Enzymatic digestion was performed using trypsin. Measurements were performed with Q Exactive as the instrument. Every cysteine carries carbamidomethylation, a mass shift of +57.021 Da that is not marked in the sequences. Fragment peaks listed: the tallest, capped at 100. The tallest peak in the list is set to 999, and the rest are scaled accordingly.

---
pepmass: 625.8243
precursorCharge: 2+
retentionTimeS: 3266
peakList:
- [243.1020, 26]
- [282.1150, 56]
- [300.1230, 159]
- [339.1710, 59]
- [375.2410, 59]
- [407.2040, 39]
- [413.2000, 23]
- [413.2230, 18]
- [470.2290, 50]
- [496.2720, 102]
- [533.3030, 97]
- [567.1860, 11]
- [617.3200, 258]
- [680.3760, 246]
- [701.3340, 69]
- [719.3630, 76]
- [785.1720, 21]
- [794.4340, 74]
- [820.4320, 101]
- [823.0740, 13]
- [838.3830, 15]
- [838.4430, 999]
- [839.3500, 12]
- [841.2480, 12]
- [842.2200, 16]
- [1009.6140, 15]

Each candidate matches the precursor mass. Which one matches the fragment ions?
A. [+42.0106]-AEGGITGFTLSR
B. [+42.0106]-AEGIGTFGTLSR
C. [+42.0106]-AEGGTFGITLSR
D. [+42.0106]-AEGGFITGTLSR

B
Tally of matched b and y ions: 5 for A, 8 for B, 3 for C and 4 for D.

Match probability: 0.99
Ions assigned: 375.2410 [y3], 533.3030 [y5], 680.3760 [y6], 838.4430 [y8], 243.1020 [b2], 300.1230 [b3], 413.2000 [b4], 470.2290 [b5], 820.4320 [y8-H2O], 496.2720 [y10-NH3++], 282.1150 [b3-H2O], 617.3200 [precursor-NH3++]